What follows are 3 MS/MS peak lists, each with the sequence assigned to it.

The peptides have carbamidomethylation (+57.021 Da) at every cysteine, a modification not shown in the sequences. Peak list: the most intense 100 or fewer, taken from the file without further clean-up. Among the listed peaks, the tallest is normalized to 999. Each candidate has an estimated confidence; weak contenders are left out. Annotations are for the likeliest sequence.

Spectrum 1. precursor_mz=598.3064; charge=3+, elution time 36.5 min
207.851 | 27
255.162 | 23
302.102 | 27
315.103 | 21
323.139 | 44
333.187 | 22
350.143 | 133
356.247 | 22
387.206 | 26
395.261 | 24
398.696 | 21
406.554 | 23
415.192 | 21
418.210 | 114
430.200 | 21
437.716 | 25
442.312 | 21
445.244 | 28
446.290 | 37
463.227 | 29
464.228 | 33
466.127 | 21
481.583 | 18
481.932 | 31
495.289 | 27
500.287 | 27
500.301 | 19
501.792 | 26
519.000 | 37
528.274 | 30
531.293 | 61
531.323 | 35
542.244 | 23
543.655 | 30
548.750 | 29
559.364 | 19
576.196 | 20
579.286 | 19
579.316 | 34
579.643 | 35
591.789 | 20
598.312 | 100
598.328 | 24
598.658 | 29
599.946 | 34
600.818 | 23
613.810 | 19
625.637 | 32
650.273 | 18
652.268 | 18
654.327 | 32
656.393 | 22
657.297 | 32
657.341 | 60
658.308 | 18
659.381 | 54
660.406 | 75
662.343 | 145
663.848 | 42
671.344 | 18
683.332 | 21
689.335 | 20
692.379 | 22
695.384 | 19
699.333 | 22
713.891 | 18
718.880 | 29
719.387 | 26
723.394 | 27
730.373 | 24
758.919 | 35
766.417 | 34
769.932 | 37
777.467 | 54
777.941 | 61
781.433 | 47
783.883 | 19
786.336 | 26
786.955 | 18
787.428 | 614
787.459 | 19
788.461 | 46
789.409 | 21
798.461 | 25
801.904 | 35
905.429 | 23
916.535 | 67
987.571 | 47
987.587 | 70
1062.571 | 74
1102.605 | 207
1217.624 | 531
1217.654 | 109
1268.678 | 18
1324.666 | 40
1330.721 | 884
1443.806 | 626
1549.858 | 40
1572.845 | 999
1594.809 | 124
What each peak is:
418.210 → y(3)
531.293 → y(4)
659.381 → y(5)
916.535 → y(7)
987.571 → y(8)
1102.605 → y(9)
1217.624 → y(10)
1330.721 → y(11)
1443.806 → y(12)
1572.845 → y(13)
350.143 → b(3)
463.227 → b(4)
657.341 → y(11)-NH3++
713.891 → y(12)-NH3++
598.312 → precursor+++
302.102 → internal DDA
430.200 → internal DDAK
Call: GYEIIDDAKEKIENR
Match probability: 99%
Backbone bonds with an ion: 10 of 14

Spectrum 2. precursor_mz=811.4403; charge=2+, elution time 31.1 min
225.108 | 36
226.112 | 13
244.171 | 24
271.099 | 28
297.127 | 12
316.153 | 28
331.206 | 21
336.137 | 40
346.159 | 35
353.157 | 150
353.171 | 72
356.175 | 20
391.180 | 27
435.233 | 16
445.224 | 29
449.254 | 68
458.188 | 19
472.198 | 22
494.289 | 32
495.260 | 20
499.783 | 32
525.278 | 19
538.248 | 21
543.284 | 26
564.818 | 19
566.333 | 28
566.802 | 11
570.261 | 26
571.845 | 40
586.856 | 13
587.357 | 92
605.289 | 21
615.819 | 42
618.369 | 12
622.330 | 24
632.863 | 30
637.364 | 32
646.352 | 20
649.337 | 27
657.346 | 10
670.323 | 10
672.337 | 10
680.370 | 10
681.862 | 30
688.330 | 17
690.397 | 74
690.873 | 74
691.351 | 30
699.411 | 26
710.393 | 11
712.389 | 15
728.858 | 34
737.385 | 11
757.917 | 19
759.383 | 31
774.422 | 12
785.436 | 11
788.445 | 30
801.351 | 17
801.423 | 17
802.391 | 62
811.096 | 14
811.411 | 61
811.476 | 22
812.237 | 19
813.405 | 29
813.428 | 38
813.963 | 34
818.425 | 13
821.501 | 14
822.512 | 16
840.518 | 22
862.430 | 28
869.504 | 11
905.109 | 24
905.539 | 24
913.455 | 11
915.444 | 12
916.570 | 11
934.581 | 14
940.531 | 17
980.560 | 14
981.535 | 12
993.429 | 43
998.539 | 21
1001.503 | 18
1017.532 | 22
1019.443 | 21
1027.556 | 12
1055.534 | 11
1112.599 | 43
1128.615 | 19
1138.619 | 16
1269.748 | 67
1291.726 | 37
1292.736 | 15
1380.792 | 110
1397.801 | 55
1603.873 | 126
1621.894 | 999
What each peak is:
244.171 → y(2)
331.206 → y(3)
821.501 → y(7)
934.581 → y(8)
586.856 → y(10)++
1269.748 → y(11)
1397.801 → y(12)
699.411 → y(12)++
353.157 → b(3)
688.330 → b(6)
801.423 → b(7)
1128.615 → b(10)
564.818 → b(10)++
646.352 → b(11)++
916.570 → y(8)-H2O
1380.792 → y(12)-NH3
690.397 → y(12)-H2O++
690.873 → y(12)-NH3++
336.137 → b(3)-NH3
670.323 → b(6)-H2O
1621.894 → precursor
Call: SHQPHTLTLIYSPK
Match probability: 90%
Backbone bonds with an ion: 8 of 13

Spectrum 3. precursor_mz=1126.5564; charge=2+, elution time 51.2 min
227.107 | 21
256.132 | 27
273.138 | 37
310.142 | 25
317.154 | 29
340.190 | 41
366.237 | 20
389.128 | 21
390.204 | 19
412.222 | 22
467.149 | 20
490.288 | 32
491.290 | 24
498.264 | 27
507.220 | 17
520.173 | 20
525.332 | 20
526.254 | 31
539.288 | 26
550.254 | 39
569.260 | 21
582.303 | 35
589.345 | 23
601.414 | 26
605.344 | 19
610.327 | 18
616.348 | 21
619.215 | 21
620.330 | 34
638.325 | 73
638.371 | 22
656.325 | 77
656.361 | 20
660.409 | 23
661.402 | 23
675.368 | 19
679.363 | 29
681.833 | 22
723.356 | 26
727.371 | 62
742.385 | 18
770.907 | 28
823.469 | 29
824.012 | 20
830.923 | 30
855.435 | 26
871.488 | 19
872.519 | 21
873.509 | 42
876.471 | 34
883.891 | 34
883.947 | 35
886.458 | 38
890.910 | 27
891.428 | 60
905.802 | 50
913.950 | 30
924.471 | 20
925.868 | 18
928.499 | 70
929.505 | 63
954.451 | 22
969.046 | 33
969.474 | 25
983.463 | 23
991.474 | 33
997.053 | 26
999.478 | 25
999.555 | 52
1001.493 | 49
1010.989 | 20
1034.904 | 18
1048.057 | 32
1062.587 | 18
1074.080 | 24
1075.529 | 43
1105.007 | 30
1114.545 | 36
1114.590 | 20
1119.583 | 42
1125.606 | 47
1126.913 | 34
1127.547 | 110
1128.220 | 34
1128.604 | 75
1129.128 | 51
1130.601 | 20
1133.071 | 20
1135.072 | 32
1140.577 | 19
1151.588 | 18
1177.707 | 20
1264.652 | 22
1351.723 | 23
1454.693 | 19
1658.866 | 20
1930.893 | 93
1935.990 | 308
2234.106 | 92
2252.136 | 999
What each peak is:
490.288 → y(4)
589.345 → y(5)
871.488 → y(8)
928.499 → y(9)
999.555 → y(10)
1114.545 → y(11)
681.833 → y(13)++
855.435 → y(16)++
1935.990 → y(18)
656.325 → b(7)
727.371 → b(8)
991.474 → b(10)
638.325 → b(7)-H2O
929.505 → y(9) M+1
Call: SAGTPEIAYTFDAGPNAVMIAR
Match probability: 99%
Backbone bonds with an ion: 12 of 21

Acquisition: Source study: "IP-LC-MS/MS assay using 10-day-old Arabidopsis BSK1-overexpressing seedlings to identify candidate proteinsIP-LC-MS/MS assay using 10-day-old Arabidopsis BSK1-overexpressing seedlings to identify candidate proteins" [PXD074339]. The sample was obtained from Arabidopsis thaliana. Sample details: material: seedlings; time: 10 days; extract: anti-GFP immunoprecipitation. Digest: trypsin. Data were collected with CID fragmentation on timsTOF Pro.